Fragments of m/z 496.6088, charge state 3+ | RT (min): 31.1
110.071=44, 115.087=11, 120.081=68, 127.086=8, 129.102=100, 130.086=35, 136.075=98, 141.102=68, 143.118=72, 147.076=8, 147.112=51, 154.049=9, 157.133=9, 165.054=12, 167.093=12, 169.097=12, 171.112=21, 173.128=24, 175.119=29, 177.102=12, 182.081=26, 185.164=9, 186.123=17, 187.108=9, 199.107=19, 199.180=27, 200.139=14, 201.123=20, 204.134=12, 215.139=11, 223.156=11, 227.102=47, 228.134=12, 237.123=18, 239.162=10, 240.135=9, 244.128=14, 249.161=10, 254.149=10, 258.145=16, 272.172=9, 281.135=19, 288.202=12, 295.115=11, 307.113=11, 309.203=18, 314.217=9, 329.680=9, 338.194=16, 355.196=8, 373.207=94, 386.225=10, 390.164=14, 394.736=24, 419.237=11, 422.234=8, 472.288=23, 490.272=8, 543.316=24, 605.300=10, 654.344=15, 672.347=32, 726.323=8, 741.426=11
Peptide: (+57.02)-KKPEYLEGLPEK
Chance of being right: 0.75
Close rivals: K(+57.02)KPEYLEGLPEK (confidence 0.10)
Positional isomers that this scan does not fully resolve.
Assignments, assuming the first:
* 129.102 = y_1-H2O
* 130.086 = y_1-NH3
* 136.075 = imm(Y)
* 147.112 = y_1
* 186.123 = b_1
* 187.108 = y_3++
* 258.145 = y_2-H2O
* 314.217 = b_2
* 355.196 = y_3-H2O
* 373.207 = y_3
* 390.164 = internal PEY
* 543.316 = y_5
* 654.344 = y_6-H2O
* 672.347 = y_6

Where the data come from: The sample: material: lung. The proteins underwent trypsin digestion. Fragmentation: HCD.